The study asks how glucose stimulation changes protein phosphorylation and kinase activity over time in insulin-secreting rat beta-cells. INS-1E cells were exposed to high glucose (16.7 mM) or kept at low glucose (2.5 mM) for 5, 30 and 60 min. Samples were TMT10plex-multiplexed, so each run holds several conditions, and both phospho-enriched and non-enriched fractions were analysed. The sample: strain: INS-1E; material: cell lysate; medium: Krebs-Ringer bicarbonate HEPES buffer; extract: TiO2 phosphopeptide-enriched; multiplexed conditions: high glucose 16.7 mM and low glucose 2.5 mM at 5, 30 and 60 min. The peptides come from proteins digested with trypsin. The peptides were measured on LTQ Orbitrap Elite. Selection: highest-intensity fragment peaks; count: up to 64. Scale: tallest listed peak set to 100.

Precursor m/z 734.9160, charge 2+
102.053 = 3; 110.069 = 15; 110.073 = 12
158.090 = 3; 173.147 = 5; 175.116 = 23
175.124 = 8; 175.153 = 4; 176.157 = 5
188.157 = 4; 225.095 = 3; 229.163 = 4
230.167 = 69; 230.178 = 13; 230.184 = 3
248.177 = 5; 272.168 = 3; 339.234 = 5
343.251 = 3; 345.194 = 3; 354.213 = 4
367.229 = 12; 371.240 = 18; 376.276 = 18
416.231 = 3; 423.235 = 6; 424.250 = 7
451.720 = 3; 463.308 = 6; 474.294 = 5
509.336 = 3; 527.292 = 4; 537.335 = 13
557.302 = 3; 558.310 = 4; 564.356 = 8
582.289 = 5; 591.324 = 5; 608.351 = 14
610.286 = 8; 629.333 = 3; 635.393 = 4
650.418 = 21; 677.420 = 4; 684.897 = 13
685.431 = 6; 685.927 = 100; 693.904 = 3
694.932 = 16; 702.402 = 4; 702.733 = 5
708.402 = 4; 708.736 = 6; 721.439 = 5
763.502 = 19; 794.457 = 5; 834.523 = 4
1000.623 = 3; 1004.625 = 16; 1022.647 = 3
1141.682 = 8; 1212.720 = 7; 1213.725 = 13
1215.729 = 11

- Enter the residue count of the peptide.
  Its length is 11 residues.

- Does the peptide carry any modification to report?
  Yes, list a TMT 6/10/11-plex tag on the N-terminus and phosphorylation on S8.

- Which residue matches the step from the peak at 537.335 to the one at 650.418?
  With a residue mass of 113.084, leucine or isoleucine (L/I) matches the gap of 113.083.

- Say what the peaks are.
  - 110.073: imm. H
- 158.090: y1-NH3
- 175.116: y1
- 339.234: a1
- 354.213: y3-NH3
- 367.229: b1
- 371.240: y3
- 424.250: b2
- 509.336: a3
- 537.335: b3
- 608.351: y6-H3PO4
- 650.418: b4
- 685.927: parent-H3PO4^2
- 721.439: y7-H3PO4
- 763.502: b5
- 834.523: y8-H3PO4
- 1000.623: b8-H3PO4
- 1004.625: y10-H3PO4

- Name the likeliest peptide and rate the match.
  [TMT6plex]-HGLLLPAS[Phospho]PVR [confident]

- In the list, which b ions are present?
  b1, b2, b3, b4 and b5.